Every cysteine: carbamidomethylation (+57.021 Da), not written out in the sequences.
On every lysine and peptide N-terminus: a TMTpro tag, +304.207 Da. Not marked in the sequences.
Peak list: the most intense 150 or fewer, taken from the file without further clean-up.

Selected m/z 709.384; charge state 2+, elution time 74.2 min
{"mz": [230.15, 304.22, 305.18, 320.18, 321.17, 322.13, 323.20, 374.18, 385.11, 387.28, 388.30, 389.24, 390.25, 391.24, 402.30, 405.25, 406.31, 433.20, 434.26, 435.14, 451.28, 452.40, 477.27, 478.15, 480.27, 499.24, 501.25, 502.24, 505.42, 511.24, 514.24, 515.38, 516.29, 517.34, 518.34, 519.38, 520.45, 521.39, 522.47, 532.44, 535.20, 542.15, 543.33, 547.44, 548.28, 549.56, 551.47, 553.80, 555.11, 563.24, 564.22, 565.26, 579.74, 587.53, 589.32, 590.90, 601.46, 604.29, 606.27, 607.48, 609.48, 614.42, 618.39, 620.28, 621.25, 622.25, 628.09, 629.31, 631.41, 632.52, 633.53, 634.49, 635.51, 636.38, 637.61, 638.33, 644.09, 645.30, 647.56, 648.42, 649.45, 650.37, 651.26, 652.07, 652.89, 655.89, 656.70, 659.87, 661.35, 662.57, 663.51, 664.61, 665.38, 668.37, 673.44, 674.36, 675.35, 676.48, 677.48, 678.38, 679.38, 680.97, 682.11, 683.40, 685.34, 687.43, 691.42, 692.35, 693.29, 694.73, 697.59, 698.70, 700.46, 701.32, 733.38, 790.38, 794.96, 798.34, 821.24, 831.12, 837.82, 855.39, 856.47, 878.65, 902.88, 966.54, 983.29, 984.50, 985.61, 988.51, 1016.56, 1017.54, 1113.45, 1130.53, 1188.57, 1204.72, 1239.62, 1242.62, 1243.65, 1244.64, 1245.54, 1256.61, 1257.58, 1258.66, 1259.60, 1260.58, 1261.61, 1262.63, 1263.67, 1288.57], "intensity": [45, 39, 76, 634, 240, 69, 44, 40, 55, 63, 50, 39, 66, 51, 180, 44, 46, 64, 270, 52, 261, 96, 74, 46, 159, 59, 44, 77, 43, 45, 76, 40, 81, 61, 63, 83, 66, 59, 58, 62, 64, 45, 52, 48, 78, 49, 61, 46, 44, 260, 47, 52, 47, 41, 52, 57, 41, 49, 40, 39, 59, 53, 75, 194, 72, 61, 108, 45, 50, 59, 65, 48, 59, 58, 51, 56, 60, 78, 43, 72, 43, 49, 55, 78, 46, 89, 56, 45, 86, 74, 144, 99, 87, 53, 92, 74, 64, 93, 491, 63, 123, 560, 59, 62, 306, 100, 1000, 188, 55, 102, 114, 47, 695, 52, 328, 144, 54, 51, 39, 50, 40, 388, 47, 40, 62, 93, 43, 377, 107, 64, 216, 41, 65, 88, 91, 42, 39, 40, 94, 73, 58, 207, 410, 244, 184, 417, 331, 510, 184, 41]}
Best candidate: EEGIGPENLR, 0.99
Modifications: only the fixed ones; Intensity explained: 25%; Bonds covered: 8 of 9; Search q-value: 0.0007; Taxon: Homo sapiens; Precursor neutral mass: 1416.753 Da; Order taken from the database: P6-E7
Labelled peaks: 700.46 [p-H2O++], 855.39 [y8], 984.50 [y9], 733.38 [b4], 685.34 [y6], 434.26 [b1], 563.24 [b2], 1016.56 [b7], 620.28 [b3], 402.30 [y3], 790.38 [b5], 985.61 [y9 M+1], 1243.65 [b9], 966.54 [y9-H2O], 1130.53 [b8], 514.24 [y4-NH3], 1244.64 [b9 M+1], 621.25 [b3 M+1], 668.37 [y6-NH3], 435.14 [b1 M+1], 798.34 [y7], 564.22 [b2 M+1], 856.47 [y8 M+1], 406.31 [a1], 1017.54 [b7 M+1]

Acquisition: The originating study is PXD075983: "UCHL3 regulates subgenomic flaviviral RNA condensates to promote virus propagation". organism=Homo sapiens. The study asks which host proteins associate with Zika virus subgenomic flaviviral RNA (sfRNA) during infection. HEK293 cells expressing a BoxB-tagged sfRNA or a control RNA motif together with the BASU biotin ligase were infected with Zika virus or mock-infected, and biotinylated proteins were captured on streptavidin and quantified by isobaric-labelled LC-MS/MS. Protease used: trypsin. Fragmentation was carried out by CID, with Q Exactive HF as the instrument. Expect fragment mass errors of up to 0.5 m/z.